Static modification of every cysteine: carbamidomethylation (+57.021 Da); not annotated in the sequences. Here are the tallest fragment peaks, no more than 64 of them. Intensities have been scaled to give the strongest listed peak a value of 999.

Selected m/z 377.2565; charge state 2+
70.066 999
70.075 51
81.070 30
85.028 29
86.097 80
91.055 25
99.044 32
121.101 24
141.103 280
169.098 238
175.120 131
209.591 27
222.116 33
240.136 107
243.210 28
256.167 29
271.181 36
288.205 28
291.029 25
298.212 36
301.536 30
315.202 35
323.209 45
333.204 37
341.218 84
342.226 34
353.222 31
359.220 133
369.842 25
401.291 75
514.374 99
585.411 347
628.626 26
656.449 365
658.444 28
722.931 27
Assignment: PAALILR
Certainty: 0.50
Also possible: PAALLLR 0.50
The I/L forms fit the peaks equally well.
Precursor neutral mass: 752.498 Da
Fragment matches, taking the likeliest candidate: {"P immonium": 70.07, "L/I immonium": 86.10, "a2": 141.10, "b2": 169.10, "y1": 175.12, "b3": 240.14, "internal AAL": 256.17, "y2-NH3": 271.18, "y2": 288.21, "internal ALI": 298.21, "b4": 353.22, "y3": 401.29, "y4": 514.37, "y5": 585.41, "y6": 656.45}

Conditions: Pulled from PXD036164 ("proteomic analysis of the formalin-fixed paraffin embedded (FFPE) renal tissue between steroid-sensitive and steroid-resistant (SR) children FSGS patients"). Source species: Homo sapiens. Sample conditions: material: kidney biopsy, formalin-fixed paraffin-embedded; clinical group: focal segmental glomerulosclerosis (children). Digestion enzyme: trypsin. The peptide ions were fragmented by HCD; the mass spectrometer was Q Exactive HF.